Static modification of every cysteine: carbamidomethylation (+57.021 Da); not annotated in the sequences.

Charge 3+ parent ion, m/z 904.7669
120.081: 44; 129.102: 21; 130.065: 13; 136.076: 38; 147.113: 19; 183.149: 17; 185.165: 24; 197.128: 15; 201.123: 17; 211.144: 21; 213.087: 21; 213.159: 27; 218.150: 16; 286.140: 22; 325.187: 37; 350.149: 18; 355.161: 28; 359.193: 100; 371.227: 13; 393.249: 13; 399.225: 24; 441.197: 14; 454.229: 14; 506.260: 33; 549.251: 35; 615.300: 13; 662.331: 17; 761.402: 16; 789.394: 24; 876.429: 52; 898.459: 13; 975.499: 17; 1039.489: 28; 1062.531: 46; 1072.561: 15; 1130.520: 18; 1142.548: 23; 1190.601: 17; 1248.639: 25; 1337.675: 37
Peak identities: y1-H2O at 129.102, imm. Y at 136.076, y1 at 147.113, y2-NH3 at 201.123, y2 at 218.150, y7 at 789.394, y8 at 876.429, y9 at 1039.489, b10 at 1130.520
Peptide: EGTTEEELLQVLMAEYSVDEDIAK
Assignment confidence: very likely
Modifications: none
Elemental formula: C116H186N26O46S
Mass error: +2.0 ppm
Explained intensity: 23%
Backbone bonds with an ion: 6 of 23
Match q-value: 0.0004
Protein: PqqD family peptide modification chaperone (GQ588_09900, A0A857DKK4)
Species: Dehalobacter restrictus
Neutral mass: 2711.279 Da

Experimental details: Source organism: Dehalobacter restrictus. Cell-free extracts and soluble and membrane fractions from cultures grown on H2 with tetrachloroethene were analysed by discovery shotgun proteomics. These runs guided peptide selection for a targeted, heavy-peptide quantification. The protease here was trypsin. The mass spectrometer used was Orbitrap Exploris 480, with HCD as the fragmentation method.